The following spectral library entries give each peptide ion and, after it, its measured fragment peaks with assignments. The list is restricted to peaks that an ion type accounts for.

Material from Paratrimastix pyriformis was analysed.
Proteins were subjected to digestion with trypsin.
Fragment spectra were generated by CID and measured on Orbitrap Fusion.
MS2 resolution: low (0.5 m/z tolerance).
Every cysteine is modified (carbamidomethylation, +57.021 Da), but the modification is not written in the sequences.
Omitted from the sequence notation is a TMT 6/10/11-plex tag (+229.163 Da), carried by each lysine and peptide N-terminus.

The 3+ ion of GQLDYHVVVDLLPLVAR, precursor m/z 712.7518
458.10=11.2(y4) 472.43=84.2(b6++)
522.01=100.0(b7++) 555.25=59.3(y5)
556.20=24.5(y5 13C) 571.46=84.7(b8++)
620.94=37.0(b9++) 643.24=69.9(b4)
644.26=14.7(b4 13C) 668.35=33.0(y6)
669.32=13.2(y6 13C) 678.28=48.6(b10++)
735.30=34.4(b11++) 747.70=54.1(y13++)
781.39=15.8(y7) 791.36=18.6(b12++)
806.32=17.1(b5) 807.32=9.4(b5 13C)
896.50=38.4(y8) 897.47=21.6(y8 13C)
943.43=4.5(b6) 995.65=40.0(y9)
996.68=20.4(y9 13C) 1094.74=33.0(y10)
1095.71=18.6(y10 13C)
ID confidence: 99%

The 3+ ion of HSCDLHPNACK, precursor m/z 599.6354
365.42=8.2(b4++) 367.33=2.8(b1)
376.33=10.6(y1) 401.45=12.6(y5-NH3++)
409.78=72.6(y5++) 421.83=3.0(b5++)
490.49=48.8(b6++) 535.04=100.0(y7++)
536.30=20.1(y2) 537.36=6.7(y2 13C)
594.00=15.5(prec-H2O+++) 607.35=18.4(y3)
608.31=7.5(y3 13C) 631.33=6.2(b9++)
716.04=5.0(y10++) 721.37=12.1(y4)
722.46=3.9(y4 13C) 729.33=83.9(b4)
730.35=36.9(b4 13C) 818.45=90.4(y5)
819.63=52.2(y5 13C) 842.35=31.8(b5)
979.48=30.4(b6)
ID confidence: 99%